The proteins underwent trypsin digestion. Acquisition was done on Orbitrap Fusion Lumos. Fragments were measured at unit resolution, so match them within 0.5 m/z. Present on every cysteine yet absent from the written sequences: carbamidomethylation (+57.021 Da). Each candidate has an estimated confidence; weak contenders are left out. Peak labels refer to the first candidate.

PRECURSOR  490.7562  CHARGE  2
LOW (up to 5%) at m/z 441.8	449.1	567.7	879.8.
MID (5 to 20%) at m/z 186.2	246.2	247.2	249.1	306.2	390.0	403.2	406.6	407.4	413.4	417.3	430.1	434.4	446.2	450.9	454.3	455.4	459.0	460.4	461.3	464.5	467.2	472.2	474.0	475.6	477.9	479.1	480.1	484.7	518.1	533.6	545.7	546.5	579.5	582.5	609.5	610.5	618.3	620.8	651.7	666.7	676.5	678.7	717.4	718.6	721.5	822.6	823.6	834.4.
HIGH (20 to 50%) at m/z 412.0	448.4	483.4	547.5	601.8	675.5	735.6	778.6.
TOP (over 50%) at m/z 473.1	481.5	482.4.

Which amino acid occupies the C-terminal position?
K, lysine.

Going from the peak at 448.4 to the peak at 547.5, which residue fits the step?
Peak-to-peak difference 99.1; matches valine (V), residue mass 99.1.

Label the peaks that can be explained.
246.2 [y2] | 448.4 [y4] | 547.5 [y5] | 675.5 [y6] | 822.6 [y7] | 412.0 [y7(2+)] | 306.2 [b3] | 434.4 [b4] | 735.6 [b7] | 834.4 [b8] | 417.3 [b4-NH3] | 717.4 [b7-H2O] | 481.5 [prec-H2O(2+)] | 676.5 [y6 13C]

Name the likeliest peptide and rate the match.
TGFQVSDVK [0.99]

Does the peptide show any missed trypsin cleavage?
Count: 0.

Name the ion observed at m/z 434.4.
The identity of the m/z 434.4 peak is b4: the first 4 residues (TGFQ), charge 1+.

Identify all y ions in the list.
y2, y4, y5, y6 and y7.

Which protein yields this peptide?
Malate dehydrogenase (SELMODRAFT_271992, D8SY75), residues 172 to 180; it is shared, with other genes numbering 1.